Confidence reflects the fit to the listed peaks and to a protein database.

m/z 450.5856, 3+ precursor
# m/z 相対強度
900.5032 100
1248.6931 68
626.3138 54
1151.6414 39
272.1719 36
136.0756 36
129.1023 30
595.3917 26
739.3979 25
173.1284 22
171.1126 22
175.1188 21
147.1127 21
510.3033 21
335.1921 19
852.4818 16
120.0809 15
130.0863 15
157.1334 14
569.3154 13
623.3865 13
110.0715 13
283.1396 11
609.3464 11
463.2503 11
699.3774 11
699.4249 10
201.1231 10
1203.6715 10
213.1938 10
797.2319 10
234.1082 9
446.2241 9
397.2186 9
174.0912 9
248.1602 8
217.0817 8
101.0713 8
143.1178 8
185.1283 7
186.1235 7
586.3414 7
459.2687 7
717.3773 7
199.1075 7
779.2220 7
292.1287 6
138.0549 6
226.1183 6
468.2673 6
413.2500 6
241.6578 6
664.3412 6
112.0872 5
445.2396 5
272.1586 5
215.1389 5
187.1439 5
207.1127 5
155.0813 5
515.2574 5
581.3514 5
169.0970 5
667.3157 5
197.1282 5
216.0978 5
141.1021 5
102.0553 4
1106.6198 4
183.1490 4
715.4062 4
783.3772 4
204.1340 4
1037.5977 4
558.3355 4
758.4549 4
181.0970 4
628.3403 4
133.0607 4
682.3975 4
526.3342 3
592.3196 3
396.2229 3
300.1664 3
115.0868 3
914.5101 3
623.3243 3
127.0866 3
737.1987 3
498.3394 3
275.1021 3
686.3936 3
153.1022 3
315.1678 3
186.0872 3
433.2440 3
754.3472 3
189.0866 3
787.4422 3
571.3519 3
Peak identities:
m/z 1248.6931: y11+
m/z 626.3138: y5+
m/z 1151.6414: y10+
m/z 136.0756: imm(Y)
m/z 129.1023: y1-H2O+
m/z 739.3979: y6+
m/z 171.1126: a2+
m/z 147.1127: y1+
m/z 510.3033: int PGGK[+57.0215]L
m/z 335.1921: y3+
m/z 852.4818: y7+
m/z 130.0863: y1-NH3+
m/z 623.3865: int PGGK[+57.0215]LI
m/z 463.2503: y4+
m/z 446.2241: y4-NH3+
m/z 397.2186: int PGGK[+57.0215]
m/z 248.1602: y2+
m/z 101.0713: imm(Q)
m/z 199.1075: b2+
m/z 413.2500: int GGK[+57.0215]L
m/z 445.2396: y4-H2O+
m/z 1037.5977: y8+
m/z 181.0970: b2-H2O+
m/z 300.1664: int GGK[+57.0215]
Likeliest peptide: TPGGK[+57.0215]LIYQSTK
Chance of being right: 70%
Close rivals: another sequence or form, 30%

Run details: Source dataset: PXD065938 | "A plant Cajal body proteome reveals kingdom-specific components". This sample is of Nicotiana benthamiana origin. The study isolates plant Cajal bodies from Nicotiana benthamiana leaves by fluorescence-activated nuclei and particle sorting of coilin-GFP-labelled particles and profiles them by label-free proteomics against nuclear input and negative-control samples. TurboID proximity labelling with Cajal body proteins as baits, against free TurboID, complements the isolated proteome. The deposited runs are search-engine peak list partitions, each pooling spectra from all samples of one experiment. Recorded for this sample: material: leaf; extract: streptavidin-enriched biotinylated proteins; treatment: biotin labelling; method: Q Exactive HF, top7; pooled peak list. Digestion: trypsin. The software merged each recognised isotope cluster into one peak at charge 1.